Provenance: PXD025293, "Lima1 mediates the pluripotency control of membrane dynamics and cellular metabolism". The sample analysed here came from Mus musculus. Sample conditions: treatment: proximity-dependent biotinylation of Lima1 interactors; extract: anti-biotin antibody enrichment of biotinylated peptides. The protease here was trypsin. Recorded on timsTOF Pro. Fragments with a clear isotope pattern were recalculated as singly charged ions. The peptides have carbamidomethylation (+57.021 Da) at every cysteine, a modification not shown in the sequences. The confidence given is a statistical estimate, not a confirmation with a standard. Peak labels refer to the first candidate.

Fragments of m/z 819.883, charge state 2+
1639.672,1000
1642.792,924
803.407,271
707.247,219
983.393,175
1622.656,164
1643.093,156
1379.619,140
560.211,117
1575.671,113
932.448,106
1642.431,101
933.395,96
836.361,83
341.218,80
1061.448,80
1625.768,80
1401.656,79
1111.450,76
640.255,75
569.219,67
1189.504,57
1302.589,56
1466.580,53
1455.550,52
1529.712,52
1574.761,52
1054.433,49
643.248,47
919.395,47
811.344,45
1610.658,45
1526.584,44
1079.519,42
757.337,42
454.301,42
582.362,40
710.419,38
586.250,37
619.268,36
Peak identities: 803.407 = y7 | 932.448 = y8 +E | 1079.519 = y9 +F | 836.361 = b7
Matches: {"ITNACFEPANQM(ox)VK": 0.90}
Modified residues: oxidation on M12; Formula: C69H111N19O23S2; Explained intensity: 10%; Backbone bonds with an ion: 3 of 13; Measured neutral mass: 1637.751 Da